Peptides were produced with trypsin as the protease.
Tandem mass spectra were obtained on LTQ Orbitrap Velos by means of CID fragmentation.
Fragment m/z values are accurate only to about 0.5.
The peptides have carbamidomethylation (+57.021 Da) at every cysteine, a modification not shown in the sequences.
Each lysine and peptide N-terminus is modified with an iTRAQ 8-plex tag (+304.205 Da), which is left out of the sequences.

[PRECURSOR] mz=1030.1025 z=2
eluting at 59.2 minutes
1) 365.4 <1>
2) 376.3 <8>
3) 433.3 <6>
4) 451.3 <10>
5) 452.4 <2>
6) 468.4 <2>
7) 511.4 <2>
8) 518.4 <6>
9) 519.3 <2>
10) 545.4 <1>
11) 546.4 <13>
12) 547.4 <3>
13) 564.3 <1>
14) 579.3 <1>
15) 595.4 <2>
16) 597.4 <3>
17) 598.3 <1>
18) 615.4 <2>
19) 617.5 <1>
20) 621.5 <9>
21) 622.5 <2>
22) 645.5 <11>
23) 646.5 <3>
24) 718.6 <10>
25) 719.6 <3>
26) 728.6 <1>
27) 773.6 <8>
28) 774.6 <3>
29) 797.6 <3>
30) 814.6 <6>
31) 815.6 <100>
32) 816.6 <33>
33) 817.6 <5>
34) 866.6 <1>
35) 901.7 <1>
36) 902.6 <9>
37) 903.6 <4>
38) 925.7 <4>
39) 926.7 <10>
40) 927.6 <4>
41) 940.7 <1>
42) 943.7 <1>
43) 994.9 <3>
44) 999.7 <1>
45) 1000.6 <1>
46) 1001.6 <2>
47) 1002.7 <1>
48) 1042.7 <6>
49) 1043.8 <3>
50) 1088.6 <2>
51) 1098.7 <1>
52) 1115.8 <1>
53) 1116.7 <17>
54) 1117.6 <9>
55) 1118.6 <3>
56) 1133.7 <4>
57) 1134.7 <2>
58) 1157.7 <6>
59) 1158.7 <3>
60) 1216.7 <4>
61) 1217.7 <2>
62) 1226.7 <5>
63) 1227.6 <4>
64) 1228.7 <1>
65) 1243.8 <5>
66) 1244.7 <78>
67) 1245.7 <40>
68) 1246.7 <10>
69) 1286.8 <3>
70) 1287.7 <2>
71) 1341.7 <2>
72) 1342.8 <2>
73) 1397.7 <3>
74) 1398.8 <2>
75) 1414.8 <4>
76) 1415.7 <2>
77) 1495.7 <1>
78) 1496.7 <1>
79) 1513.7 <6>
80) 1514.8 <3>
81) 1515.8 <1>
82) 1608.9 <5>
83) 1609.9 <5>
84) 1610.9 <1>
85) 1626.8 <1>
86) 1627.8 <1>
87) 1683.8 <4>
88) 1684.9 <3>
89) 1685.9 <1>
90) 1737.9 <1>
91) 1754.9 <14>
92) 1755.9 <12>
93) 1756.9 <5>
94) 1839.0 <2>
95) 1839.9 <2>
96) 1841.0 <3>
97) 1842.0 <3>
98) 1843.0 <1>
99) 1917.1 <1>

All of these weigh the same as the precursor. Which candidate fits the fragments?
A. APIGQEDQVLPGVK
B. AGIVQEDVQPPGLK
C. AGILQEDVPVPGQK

B fits best.

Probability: 0.99
Assignments: 376.3 (b1), 451.3 (y1), 452.4 (y1+i), 518.4 (a3), 546.4 (b3), 621.5 (y3), 622.5 (y3+i), 645.5 (b4), 646.5 (b4+i), 718.6 (y4), 719.6 (y4+i), 773.6 (b5), 774.6 (b5+i), 797.6 (y5-H2O), 815.6 (y5), 816.6 (y5+i), 902.6 (b6), 903.6 (b6+i), 925.7 (y6-H2O), 926.7 (y6-NH3), 927.6 (y6-NH3+i), 943.7 (y6), 1042.7 (y7), 1043.8 (y7+i), 1116.7 (b8), 1117.6 (b8+i), 1157.7 (y8), 1158.7 (y8+i), 1216.7 (a9), 1226.7 (b9-H2O), 1244.7 (b9), 1245.7 (b9+i), 1286.8 (y9), 1287.7 (y9+i), 1341.7 (b10), 1342.8 (b10+i), 1397.7 (y10-NH3), 1398.8 (y10-NH3+i), 1414.8 (y10), 1415.7 (y10+i)